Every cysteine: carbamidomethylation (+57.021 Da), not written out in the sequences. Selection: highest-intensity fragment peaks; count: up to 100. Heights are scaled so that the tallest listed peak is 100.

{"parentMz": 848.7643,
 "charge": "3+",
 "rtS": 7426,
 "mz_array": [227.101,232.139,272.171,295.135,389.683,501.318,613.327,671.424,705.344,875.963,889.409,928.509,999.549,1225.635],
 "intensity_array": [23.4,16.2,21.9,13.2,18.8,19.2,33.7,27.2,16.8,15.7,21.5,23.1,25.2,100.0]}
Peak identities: 232.139 = y2+, 501.318 = y5+, 671.424 = y7+, 928.509 = y9+, 999.549 = y10+, 1225.635 = y12+, 613.327 = y12++, 889.409 = b9+, 227.101 = PE internal
Likeliest peptide: QFGMAPSIGPVSFPEAQEGLVGIGR
Certainty: 90%
PTMs: none | Theoretical neutral mass: 2543.2842 Da | Precursor mass error: -5.2 ppm | Matched intensity: 77% | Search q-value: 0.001 | Source protein: Mitochondrial inner membrane m-AAA protease component paraplegin (Spg7, G3GRR9) | Residues: 664-688 | Observed mass: 2543.271 Da

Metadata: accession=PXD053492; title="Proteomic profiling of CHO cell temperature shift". The biological source of the sample is Cricetulus griseus. The digestion used trypsin. Fragmentation by HCD; spectra measured on Orbitrap Eclipse.